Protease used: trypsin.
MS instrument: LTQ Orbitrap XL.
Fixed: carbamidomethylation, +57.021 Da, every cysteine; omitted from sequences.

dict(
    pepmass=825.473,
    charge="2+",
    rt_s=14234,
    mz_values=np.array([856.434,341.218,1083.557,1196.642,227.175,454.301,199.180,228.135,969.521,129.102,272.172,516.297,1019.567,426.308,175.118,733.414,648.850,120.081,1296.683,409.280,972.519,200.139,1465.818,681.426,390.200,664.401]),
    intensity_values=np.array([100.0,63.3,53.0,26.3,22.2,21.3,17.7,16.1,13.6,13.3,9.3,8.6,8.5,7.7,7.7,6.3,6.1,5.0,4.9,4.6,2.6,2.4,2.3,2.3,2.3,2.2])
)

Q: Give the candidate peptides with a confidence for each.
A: ILNLLNIPQDMLPR
Conf.: 99%
Competing matches: none found

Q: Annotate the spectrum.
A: 175.118 (y1), 272.172 (y2), 516.297 (y4), 856.434 (y7), 969.521 (y8), 1083.557 (y9), 1196.642 (y10), 227.175 (b2), 341.218 (b3), 454.301 (b4), 681.426 (b6), 664.401 (b6-NH3), 199.180 (a2), 426.308 (a4), 200.139 (LN-CO internal), 228.135 (LN internal)

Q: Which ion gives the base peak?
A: The peak at m/z 856.434 is the ion y7, which here means the last 7 residues (PQDMLPR), charge 1+.

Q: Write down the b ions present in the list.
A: b2, b3, b4 and b6.

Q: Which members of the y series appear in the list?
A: y1, y2, y4, y7, y8, y9 and y10.